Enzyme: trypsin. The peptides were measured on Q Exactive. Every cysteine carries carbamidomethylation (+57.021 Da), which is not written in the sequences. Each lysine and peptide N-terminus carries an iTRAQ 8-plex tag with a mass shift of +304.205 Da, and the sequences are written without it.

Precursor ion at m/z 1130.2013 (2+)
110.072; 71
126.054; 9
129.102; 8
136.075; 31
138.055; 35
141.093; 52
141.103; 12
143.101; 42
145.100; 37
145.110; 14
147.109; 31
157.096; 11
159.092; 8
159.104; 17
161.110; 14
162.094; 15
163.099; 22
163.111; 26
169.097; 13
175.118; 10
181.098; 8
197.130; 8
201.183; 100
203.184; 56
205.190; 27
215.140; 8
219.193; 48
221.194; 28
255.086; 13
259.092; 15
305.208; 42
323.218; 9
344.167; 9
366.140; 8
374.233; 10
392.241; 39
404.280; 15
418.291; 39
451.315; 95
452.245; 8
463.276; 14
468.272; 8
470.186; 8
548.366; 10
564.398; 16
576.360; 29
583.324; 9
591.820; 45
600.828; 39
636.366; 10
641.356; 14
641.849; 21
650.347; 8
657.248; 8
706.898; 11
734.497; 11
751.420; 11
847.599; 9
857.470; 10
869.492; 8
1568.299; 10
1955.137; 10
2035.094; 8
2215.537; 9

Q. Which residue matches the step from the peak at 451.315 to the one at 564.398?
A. Gap: 113.083 | Match: leucine or isoleucine (L/I) | Residue mass: 113.084

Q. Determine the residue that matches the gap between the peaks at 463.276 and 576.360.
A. gap=113.084; residue=leucine or isoleucine (L/I); residue mass=113.084

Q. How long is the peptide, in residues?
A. The peptide is 16 residues long.

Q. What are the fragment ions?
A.
m/z 451.315: y(1)
m/z 564.398: y(2)
m/z 734.497: y(4)
m/z 847.599: y(5)
m/z 392.241: b(1)
m/z 463.276: b(2)
m/z 576.360: b(3)
m/z 857.470: b(6)
m/z 600.828: b(9)(2+)
m/z 650.347: b(10)(2+)
m/z 706.898: b(11)(2+)
m/z 591.820: b(9)-18(2+)
m/z 641.356: b(10)-18(2+)
m/z 548.366: a(3)
m/z 110.072: Imm-H
m/z 305.208: tag ion

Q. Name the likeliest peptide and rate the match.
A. {"SALSGHLETVILGLLK": "99%"}

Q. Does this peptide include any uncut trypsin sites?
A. There are none.